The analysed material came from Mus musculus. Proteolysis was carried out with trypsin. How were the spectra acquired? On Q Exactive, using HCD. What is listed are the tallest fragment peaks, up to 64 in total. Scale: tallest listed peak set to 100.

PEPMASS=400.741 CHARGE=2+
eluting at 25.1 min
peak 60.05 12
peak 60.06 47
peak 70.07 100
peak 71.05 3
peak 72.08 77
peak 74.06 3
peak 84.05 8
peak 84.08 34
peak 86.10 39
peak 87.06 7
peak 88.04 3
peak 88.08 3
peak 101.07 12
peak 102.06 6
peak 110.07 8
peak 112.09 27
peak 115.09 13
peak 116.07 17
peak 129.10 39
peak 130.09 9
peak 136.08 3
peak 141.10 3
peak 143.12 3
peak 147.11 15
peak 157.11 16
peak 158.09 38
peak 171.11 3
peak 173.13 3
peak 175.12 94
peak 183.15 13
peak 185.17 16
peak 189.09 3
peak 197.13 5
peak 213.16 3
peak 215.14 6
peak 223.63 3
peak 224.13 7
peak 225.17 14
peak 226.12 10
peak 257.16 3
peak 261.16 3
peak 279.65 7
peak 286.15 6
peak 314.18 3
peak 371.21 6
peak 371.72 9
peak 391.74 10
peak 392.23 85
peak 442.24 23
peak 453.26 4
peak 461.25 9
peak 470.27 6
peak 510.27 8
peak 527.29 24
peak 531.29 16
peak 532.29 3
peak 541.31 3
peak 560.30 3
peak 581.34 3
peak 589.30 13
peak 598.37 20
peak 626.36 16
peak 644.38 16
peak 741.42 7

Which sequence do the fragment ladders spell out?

For the precursor at m/z 400.741 in charge state 2+, the neutral mass is 799.467 Da.

y series, C-terminal residue first, counted from water plus a proton (19.018):
y1 175.12: +156.10 = R
y(n) 531.29: +356.17 = an unassigned stretch
y(n) 644.38: +113.09 = L/I
Subtracting the last y ion from MH+: 156.09 = R

b series, reading in from the N-terminus, initial value a proton (1.007):
b(n) 470.27: +469.26 = an unassigned stretch
b(n) 527.29: +57.02 = G
b(n) 626.36: +99.07 = V
Interval from the last b ion to the full peptide (MH+ less H2O): 156.10 = R

From b 470.27, y 531.29 and the neutral mass: 200.08 = a gap (could be A + E, in either order)

Combined: RL[200.08]GVR. These steps give only the mass of each gap. Read L as L or I.

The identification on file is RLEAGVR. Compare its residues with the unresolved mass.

200.08: EA, 200.080 by calculation
Peptide mass: 799.466 Da (calculated).

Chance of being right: 0.95
Ion assignments: 72.08 [immonium V], 84.05 [immonium E-H2O], 86.10 [immonium L/I], 102.06 [immonium E], 112.09 [immonium R-NH3], 157.11 [y1-H2O+], 158.09 [y1-NH3+], 175.12 [y1+], 257.16 [y2-NH3+], 314.18 [y3-NH3+], 391.74 [parent-H2O++], 392.23 [parent-NH3++], 470.27 [b4+], 510.27 [b5-NH3+], 527.29 [b5+], 531.29 [y5+], 598.37 [a6+], 626.36 [b6+], 644.38 [y6+]